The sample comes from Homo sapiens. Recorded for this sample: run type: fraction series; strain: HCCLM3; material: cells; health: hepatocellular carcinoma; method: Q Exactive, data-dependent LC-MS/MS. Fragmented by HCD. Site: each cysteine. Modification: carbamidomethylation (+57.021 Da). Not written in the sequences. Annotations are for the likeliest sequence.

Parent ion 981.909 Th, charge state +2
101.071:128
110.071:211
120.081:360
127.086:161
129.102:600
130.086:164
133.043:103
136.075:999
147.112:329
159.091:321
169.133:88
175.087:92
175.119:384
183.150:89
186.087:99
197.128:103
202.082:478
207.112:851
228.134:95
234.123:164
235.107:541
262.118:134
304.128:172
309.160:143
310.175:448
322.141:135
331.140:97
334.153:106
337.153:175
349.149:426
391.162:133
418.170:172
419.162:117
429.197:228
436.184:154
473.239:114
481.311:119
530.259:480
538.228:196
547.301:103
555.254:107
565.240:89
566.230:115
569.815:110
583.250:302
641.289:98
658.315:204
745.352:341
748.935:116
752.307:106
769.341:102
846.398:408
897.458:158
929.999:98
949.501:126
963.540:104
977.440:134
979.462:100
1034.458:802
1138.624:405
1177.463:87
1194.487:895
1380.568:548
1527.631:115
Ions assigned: 101.071 (Q immonium), 120.081 (F immonium), 129.102 (y_1-H2O), 130.086 (y_1-NH3), 133.043 (C(cam) immonium), 136.075 (Y immonium), 147.112 (y_1), 159.091 (W immonium), 186.087 (int. QG), 202.082 (int. SN), 207.112 (a_2), 234.123 (int. NF-CO), 235.107 (b_2), 262.118 (int. NF), 304.128 (b_3-H2O), 310.175 (y_2), 322.141 (b_3), 331.140 (int. SNF-H2O), 334.153 (int. FW), 349.149 (int. SNF), 418.170 (b_4-H2O), 436.184 (b_4), 473.239 (y_3), 530.259 (y_4), 555.254 (a_5), 565.240 (b_5-H2O), 583.250 (b_5), 641.289 (y_5-NH3), 658.315 (y_5), 745.352 (y_6), 752.307 (b_6-NH3), 846.398 (y_7), 977.440 (y_8), 1034.458 (y_9), 1177.463 (y_10-NH3), 1194.487 (y_10), 1380.568 (y_11), 1527.631 (y_12)
Call: AYSNFWCGMTSQGYYK
Confidence: very strong
Modified residues: only the fixed ones | Molecular formula: C89H119N21O26S2 | Calculated monoisotopic mass: 1961.8077 Da